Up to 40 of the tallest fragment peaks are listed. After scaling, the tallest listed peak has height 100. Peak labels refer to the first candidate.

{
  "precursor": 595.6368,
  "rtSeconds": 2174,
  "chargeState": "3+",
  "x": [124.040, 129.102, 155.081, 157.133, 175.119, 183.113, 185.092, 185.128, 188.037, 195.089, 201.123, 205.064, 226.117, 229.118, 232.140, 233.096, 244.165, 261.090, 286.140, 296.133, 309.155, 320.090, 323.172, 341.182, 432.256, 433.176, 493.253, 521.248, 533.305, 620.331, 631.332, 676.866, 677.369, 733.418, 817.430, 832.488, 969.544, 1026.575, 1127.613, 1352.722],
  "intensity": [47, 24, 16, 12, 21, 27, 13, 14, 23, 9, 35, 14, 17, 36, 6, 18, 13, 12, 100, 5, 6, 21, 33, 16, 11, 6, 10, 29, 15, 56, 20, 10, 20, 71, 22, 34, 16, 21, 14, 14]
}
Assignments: 155.081 [int. PG], 175.119 [y1+], 195.089 [int. GH], 201.123 [a2+], 205.064 [int. GM[+15.9949]], 226.117 [int. PGA], 229.118 [b2+], 232.140 [y2+], 286.140 [b3+], 296.133 [int. TGH], 320.090 [int. DGM[+15.9949]], 432.256 [y4+], 433.176 [b4+], 521.248 [int. PGATGH], 533.305 [y5+], 620.331 [y6+], 676.866 [y14++], 733.418 [y7+], 832.488 [y8+], 969.544 [y9+], 1026.575 [y10+], 1127.613 [y11+], 1352.722 [y14+]
Top hit: IDGM[+15.9949]PGATGHVLSTSLGR
Estimated confidence: near certain, 99%
Other candidates: n/a
Elemental formula: C74H125N23O26S
Mass error: -0.1 ppm
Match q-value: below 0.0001
Order not fixed by the main ion series: I1-D2, P5-A7, S15-L16

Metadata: Sampled organism(s): Microbacterium sp. Sample details: strain: HG3. The enzyme used for digestion was trypsin. Acquisition was done on Q Exactive HF.